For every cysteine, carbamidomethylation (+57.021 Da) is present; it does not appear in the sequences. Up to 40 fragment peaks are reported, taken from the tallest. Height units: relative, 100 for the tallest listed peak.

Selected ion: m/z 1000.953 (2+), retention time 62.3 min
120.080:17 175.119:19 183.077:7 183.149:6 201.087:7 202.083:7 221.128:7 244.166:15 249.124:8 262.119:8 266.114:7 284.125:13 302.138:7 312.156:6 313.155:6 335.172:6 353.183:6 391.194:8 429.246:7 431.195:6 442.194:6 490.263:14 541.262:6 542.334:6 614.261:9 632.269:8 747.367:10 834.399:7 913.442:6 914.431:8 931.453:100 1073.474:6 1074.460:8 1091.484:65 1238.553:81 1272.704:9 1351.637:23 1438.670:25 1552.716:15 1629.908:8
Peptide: EATFNSLFCPSGAEVSER, secure
PTMs: only the fixed ones | Elemental formula: C85H129N23O31S | Monoisotopic mass: 1999.8946 Da | Share of listed intensity explained: 85% | Source protein: Alpha-2-macroglobulin (LOC113922167, A0A6J2D0A8) | Position in protein: 914-931 | Species: Zalophus californianus
Matched peaks:
120.080 → F immonium
175.119 → y1
183.077 → b2-H2O
201.087 → b2
202.083 → internal-NS
221.128 → internal-TF-CO
249.124 → internal-TF
262.119 → internal-FN
284.125 → b3-H2O
302.138 → b3
391.194 → y3
431.195 → b4-H2O
442.194 → internal-PSGAE
490.263 → y4
541.262 → internal-PSGAEV
632.269 → b6-H2O
747.367 → y7
834.399 → y8
913.442 → y9-H2O
914.431 → y9-NH3
931.453 → y9
1073.474 → y10-H2O
1074.460 → y10-NH3
1091.484 → y10
1238.553 → y11
1351.637 → y12
1438.670 → y13
1552.716 → y14

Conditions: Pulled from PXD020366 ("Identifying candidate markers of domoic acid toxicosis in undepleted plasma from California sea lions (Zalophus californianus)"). The sample originates from Zalophus californianus. Conditions of this sample: material: plasma, undepleted. The protease here was trypsin. The experiment used Orbitrap Fusion Lumos as its mass spectrometer.